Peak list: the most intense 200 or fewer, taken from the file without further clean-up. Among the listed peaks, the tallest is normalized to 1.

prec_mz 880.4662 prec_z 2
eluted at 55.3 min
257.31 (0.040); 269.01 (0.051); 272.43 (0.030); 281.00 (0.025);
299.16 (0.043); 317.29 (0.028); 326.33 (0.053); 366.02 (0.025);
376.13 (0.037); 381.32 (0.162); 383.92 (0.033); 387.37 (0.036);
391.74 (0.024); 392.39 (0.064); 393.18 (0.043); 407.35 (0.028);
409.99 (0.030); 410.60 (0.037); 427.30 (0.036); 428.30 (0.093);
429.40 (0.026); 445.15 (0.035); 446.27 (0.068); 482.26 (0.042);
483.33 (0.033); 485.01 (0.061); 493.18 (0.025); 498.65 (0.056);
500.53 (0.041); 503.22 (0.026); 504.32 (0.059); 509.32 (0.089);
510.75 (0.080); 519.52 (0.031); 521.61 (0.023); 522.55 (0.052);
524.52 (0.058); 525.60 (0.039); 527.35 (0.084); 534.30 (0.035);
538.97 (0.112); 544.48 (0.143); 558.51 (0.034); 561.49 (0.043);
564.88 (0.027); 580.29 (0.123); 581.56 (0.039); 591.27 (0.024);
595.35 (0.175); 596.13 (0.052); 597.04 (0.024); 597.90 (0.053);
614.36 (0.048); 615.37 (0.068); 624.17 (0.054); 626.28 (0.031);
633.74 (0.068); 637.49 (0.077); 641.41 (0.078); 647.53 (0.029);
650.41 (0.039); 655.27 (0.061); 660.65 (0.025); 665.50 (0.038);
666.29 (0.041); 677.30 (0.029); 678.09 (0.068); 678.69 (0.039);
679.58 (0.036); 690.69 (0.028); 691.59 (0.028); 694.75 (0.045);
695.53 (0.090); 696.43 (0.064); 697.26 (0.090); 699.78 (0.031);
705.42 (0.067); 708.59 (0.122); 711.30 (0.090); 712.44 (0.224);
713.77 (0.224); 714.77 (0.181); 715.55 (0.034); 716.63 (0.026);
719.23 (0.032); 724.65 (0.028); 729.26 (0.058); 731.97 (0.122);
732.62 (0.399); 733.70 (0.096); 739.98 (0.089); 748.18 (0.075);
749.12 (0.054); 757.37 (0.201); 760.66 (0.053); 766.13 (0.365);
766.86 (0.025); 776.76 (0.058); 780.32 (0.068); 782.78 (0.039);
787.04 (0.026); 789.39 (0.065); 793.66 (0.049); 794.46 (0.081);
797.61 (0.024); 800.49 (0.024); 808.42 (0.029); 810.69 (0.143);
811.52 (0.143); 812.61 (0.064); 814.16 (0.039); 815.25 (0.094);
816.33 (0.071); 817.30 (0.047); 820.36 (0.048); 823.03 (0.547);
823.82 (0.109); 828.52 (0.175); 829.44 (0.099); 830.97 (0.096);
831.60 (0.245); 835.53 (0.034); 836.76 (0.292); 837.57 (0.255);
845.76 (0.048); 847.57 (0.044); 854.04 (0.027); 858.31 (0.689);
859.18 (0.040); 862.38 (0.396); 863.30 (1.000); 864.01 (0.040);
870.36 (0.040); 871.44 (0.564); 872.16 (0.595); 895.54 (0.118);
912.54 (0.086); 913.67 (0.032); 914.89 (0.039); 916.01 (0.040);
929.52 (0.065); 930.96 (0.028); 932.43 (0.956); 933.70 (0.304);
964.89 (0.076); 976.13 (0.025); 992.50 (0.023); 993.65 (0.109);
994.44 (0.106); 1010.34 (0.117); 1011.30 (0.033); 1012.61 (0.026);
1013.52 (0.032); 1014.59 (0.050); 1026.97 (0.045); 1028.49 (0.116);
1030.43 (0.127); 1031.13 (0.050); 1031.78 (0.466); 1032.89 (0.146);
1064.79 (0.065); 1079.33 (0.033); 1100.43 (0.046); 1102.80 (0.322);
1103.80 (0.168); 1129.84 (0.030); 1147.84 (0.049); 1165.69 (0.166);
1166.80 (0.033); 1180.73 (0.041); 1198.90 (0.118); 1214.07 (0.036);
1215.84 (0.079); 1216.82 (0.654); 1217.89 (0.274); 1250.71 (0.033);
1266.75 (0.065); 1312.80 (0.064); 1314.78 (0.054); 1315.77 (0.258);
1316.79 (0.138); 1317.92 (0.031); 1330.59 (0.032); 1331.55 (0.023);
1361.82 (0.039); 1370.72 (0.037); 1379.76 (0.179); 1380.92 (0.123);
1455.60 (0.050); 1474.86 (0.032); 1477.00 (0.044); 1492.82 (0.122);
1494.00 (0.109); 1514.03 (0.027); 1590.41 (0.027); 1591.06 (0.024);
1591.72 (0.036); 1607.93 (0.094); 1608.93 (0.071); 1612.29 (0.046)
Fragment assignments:
b3-H2O	299.16
b3	317.29
y3	381.32
b4-H2O	427.30
b4-NH3	428.30
b4-NH3 13C	429.40
b5-NH3	527.35
b5	544.48
y5	595.35
b6-NH3	641.41
b7-NH3	712.44
y6	732.62
y6 13C	733.70
y14²⁺	766.13
b8-NH3	811.52
b8-NH3 13C	812.61
y15²⁺	823.03
b8	828.52
b8 13C	829.44
y7	831.60
parent-H2O²⁺	871.44
b9-NH3	912.54
b9-NH3 13C	913.67
b9	929.52
b10	1028.49
y9	1031.78
y9 13C	1032.89
y10	1102.80
y10 13C	1103.80
b11	1165.69
b11 13C	1166.80
y11	1216.82
y11 13C	1217.89
b12	1266.75
y12	1315.77
y12 13C	1316.79
b13-H2O	1361.82
b13	1379.76
b13 13C	1380.92
b14-H2O	1474.86
b14	1492.82
b14 13C	1494.00
b15	1607.93
b15 13C	1608.93
Best match: DNSQVNAVTVHTLLDK(+6)
Estimated confidence: almost certain, 99%
Other contenders: none in contention
Intensity explained: 38%; Bonds covered: 15 of 15; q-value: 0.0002; From protein: Caveolae-associated protein 2 (Cavin2, Q63918); Residues: 49-64; Organism: Mus musculus

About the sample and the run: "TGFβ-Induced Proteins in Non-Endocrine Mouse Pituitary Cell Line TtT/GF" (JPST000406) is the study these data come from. The sample was sourced from Mus musculus. For digestion, trypsin was used. Instrument for these spectra: LTQ Orbitrap. MS2 resolution: low (0.5 m/z tolerance).